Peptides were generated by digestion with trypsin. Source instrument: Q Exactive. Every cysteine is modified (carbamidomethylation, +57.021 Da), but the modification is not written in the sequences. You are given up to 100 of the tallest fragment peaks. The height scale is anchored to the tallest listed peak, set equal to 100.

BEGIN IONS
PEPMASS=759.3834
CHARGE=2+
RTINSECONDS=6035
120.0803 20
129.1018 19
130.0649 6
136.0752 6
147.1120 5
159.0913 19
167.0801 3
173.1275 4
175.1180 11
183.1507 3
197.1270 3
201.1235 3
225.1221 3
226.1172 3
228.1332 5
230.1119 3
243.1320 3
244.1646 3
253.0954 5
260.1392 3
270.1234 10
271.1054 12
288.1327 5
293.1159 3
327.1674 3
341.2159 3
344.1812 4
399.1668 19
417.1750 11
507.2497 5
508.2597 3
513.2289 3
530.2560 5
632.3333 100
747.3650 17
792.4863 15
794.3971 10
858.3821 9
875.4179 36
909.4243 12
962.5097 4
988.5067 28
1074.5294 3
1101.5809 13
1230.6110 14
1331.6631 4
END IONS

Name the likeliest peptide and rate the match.
#1 WTELLQDPSTATR, 0.99

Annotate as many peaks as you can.
159.09 [immonium W] | 175.12 [y1] | 225.12 [int(EL-H2O)] | 243.13 [int(EL)] | 260.14 [a2] | 270.12 [b2-H2O] | 288.13 [b2] | 344.18 [int(TEL)] | 399.17 [b3-H2O] | 417.18 [b3] | 530.26 [b4] | 632.33 [y6] | 747.37 [y7] | 858.38 [y8-NH3] | 875.42 [y8] | 988.51 [y9] | 1101.58 [y10] | 1230.61 [y11] | 1331.66 [y12]

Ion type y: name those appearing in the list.
y1, y6, y7, y8, y9, y10, y11 and y12.

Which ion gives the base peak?
m/z 632.3333 is assigned as y6, that is, the last 6 residues (PSTATR), charge 1+.

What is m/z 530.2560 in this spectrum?
It is b4 at m/z 530.2560: the first 4 residues (WTEL), charge 1+.

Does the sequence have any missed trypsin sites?
Zero.